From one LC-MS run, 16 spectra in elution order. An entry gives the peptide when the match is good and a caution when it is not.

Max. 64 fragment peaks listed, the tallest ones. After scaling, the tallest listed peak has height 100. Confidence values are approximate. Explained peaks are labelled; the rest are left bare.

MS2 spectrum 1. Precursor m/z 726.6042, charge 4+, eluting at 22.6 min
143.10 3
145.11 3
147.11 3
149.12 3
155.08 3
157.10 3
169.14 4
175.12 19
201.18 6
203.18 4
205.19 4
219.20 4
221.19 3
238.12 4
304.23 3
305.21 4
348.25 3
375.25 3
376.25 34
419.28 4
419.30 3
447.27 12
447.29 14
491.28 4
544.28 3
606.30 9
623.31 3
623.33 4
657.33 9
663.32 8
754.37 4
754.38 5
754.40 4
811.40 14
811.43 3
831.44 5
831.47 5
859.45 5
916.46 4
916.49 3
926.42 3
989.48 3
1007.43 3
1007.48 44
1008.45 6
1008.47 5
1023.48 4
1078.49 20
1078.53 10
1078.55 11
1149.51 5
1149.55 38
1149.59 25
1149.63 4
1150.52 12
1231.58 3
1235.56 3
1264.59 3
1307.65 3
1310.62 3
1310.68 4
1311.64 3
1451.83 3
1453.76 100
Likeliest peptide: not identified

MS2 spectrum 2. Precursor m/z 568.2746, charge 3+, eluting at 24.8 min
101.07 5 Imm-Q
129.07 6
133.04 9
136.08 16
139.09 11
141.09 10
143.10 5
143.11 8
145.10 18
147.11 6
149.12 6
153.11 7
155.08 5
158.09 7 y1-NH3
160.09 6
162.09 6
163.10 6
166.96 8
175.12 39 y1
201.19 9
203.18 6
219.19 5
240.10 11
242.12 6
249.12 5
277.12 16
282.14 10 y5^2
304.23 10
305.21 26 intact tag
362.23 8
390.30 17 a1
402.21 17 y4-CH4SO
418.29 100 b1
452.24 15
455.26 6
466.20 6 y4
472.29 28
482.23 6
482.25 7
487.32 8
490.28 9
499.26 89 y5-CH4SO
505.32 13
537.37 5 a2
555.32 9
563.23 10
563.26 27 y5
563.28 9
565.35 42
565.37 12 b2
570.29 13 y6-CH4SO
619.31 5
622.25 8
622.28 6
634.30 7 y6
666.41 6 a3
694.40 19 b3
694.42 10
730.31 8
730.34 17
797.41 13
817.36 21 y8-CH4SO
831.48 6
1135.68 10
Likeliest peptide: [iTRAQ8plex]-IFEQSC[Carbamidomethyl]APGSM[Oxidation]R (secure, 98%)

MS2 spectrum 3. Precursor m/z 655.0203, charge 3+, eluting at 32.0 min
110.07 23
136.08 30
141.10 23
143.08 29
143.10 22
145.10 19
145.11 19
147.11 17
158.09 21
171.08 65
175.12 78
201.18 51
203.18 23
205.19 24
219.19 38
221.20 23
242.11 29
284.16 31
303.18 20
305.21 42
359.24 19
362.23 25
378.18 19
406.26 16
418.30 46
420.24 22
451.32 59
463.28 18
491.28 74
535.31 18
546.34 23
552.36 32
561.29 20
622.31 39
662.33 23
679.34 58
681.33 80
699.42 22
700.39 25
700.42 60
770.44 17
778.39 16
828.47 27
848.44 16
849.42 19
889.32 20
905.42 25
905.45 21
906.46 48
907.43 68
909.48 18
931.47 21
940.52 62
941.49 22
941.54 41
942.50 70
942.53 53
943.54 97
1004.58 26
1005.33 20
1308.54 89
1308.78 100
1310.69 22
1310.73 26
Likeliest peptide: unidentified

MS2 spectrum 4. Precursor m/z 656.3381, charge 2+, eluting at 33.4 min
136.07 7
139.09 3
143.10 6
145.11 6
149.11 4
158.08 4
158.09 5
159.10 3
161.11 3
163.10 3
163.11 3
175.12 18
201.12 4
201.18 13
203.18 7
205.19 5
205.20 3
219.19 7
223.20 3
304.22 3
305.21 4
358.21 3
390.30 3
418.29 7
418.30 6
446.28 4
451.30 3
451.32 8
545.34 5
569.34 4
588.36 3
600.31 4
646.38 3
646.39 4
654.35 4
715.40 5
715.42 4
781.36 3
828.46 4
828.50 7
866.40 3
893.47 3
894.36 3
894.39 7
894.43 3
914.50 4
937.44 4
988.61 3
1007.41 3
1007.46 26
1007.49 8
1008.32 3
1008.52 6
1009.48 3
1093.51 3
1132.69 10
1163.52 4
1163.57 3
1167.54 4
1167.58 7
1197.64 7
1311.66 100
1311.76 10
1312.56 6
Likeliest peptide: none found

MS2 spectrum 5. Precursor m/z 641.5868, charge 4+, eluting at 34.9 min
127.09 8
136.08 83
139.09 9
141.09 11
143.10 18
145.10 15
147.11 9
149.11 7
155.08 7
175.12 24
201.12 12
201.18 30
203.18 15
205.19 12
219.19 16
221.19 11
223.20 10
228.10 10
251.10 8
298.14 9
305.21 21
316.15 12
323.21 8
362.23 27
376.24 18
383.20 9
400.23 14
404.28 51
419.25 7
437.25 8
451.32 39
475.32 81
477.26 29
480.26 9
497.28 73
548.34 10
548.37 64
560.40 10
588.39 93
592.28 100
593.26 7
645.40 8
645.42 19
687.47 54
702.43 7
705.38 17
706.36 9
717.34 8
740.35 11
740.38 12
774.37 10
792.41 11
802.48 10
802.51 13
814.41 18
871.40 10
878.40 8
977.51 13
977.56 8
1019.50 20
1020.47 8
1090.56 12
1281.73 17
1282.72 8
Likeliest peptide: unknown

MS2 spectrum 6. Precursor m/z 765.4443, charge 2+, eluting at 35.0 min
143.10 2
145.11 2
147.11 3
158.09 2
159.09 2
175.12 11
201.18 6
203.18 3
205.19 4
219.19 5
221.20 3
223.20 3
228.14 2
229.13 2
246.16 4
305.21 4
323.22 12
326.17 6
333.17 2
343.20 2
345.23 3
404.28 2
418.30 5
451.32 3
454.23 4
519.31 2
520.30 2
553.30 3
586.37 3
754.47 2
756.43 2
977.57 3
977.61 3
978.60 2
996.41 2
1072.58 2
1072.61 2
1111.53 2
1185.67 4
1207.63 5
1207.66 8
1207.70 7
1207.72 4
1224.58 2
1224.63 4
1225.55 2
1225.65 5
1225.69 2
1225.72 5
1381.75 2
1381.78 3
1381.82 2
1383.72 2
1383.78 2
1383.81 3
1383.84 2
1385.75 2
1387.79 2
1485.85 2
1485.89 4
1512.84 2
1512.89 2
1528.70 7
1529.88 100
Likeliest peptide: none found

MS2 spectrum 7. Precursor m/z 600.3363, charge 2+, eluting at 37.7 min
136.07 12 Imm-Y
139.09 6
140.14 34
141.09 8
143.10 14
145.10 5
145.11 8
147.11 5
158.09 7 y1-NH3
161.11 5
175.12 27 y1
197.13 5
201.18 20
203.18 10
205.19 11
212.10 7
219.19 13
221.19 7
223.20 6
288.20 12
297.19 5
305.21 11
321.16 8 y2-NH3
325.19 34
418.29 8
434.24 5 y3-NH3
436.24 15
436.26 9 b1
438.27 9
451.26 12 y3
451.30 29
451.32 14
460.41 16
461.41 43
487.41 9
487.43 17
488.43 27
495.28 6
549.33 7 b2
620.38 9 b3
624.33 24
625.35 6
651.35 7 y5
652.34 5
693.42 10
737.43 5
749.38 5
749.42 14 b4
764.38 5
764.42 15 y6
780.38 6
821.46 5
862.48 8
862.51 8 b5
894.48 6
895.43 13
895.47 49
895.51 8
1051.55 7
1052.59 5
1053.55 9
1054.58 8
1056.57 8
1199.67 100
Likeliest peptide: [iTRAQ8plex]-MLAELYR (favoured, 80%); alternatively another sequence or form (outside chance, 20%)

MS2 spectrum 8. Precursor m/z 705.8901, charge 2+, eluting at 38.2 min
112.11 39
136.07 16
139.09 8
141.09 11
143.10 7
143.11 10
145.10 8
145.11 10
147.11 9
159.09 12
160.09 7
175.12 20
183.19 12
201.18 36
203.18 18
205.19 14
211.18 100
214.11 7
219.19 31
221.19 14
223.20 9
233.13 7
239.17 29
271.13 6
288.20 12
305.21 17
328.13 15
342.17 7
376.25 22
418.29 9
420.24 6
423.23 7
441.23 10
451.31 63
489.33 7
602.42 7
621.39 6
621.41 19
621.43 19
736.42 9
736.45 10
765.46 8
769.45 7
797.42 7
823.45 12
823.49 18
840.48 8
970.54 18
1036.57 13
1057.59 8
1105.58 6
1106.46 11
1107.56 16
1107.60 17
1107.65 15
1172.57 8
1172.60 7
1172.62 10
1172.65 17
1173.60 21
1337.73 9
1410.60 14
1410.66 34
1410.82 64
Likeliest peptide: no reliable match

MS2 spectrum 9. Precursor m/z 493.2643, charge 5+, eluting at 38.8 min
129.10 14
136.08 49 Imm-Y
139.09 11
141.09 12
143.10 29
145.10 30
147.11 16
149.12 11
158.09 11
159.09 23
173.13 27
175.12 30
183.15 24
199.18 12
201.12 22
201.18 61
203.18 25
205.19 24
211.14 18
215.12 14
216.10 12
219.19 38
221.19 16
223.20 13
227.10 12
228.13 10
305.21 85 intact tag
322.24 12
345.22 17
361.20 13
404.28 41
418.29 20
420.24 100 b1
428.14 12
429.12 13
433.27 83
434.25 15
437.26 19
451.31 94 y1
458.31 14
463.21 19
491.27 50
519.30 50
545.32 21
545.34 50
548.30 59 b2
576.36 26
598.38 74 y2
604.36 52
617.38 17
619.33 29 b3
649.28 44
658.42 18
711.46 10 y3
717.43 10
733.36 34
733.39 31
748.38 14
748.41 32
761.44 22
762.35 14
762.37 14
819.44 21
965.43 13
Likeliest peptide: [iTRAQ8plex]-DQANYSLNTDDPLIFK[iTRAQ8plex] (probable, 90%)

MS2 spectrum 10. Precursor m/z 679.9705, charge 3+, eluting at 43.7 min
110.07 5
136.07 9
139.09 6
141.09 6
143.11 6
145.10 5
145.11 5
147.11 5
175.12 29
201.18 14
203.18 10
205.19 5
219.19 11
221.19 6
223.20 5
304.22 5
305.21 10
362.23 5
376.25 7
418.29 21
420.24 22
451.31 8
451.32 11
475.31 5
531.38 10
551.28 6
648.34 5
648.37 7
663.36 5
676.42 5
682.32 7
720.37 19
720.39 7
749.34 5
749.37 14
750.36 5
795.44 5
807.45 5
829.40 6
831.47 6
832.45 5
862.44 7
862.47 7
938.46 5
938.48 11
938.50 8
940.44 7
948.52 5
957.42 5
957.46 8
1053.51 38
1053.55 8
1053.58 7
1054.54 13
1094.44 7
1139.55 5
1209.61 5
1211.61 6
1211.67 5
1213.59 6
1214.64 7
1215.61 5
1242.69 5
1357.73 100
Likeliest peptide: not identified

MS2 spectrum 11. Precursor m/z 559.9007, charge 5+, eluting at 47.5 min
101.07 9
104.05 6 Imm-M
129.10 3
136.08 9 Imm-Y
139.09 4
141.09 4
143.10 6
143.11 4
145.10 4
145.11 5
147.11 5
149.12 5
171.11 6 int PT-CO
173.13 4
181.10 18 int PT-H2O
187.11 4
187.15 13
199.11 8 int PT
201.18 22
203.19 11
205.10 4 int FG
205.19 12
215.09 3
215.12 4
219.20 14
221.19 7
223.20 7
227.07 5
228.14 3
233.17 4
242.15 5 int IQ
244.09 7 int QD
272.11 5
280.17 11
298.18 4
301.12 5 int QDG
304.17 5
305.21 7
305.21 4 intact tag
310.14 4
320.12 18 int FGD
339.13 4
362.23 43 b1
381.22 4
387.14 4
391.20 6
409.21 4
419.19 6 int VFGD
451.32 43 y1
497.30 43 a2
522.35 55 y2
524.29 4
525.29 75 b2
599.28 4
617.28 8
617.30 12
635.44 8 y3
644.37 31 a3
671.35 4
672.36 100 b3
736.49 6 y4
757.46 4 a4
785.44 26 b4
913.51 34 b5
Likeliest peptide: [iTRAQ8plex]-GYFIQPTVFGDVQDGMTIAK[iTRAQ8plex] (probable, 90%)

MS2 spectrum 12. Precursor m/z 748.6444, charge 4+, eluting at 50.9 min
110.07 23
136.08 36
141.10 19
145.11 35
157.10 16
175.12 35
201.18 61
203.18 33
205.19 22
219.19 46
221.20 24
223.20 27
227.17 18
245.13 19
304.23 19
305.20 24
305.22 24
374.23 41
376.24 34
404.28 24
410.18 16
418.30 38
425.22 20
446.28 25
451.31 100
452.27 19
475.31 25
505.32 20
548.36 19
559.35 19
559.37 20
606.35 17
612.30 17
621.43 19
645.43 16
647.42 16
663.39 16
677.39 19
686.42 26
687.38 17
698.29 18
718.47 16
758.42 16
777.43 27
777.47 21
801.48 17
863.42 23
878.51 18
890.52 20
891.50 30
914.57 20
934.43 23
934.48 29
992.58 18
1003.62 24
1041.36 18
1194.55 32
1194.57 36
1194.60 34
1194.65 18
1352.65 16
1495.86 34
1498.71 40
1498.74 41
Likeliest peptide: unknown

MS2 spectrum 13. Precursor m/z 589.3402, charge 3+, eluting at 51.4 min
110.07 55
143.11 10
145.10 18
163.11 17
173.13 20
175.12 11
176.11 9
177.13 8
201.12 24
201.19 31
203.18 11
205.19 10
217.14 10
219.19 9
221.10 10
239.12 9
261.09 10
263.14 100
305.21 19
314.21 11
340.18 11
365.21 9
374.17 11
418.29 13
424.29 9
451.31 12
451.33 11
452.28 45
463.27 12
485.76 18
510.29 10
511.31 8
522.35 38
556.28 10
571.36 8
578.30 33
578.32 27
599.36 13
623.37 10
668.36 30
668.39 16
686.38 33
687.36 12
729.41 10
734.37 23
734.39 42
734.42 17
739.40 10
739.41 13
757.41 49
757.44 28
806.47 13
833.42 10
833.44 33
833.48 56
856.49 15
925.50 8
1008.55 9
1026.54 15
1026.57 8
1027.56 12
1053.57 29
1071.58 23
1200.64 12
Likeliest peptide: unassigned

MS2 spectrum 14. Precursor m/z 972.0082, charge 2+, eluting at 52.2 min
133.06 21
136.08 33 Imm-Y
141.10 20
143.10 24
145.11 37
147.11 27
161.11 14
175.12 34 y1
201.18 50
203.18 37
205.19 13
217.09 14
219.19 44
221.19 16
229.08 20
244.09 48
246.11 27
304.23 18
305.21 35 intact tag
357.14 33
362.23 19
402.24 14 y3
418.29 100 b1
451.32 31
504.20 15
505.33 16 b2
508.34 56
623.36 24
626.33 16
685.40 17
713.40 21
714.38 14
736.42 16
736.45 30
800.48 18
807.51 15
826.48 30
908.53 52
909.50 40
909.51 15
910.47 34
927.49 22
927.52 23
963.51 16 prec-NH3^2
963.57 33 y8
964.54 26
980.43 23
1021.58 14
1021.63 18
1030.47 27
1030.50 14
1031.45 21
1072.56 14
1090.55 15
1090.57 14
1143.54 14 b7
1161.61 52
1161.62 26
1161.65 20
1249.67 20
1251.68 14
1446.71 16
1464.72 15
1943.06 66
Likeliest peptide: [iTRAQ8plex]-LSC[Carbamidomethyl]AEDYLSVVLNR (probable, 90%)

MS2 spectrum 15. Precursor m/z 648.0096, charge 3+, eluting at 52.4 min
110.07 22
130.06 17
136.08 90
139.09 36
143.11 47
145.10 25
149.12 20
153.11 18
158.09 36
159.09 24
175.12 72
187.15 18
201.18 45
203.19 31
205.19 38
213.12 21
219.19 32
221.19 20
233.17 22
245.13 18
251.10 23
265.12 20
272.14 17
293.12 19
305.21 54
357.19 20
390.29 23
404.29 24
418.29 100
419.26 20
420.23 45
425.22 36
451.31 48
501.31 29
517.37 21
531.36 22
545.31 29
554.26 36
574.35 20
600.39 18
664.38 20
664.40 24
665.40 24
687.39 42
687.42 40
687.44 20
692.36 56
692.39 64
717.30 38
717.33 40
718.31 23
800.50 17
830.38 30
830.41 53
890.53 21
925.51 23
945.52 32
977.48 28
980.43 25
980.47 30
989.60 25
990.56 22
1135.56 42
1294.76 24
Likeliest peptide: no reliable match

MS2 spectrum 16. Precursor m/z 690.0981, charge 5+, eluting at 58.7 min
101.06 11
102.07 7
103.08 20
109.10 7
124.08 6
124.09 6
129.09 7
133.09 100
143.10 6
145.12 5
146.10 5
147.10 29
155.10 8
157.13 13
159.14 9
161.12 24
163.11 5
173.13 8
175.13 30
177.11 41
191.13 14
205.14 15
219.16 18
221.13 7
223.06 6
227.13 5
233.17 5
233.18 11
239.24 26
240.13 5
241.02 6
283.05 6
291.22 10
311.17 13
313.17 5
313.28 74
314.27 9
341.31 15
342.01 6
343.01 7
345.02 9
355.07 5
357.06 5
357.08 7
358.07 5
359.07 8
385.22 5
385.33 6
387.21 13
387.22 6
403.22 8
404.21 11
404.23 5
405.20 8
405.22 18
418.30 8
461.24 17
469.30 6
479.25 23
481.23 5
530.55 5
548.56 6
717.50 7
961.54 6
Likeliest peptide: no reliable match

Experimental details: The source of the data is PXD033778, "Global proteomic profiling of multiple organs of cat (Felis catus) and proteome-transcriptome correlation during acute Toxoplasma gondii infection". The sample analysed here came from Felis catus. For digestion, trypsin was used. These spectra were measured on TripleTOF 5600.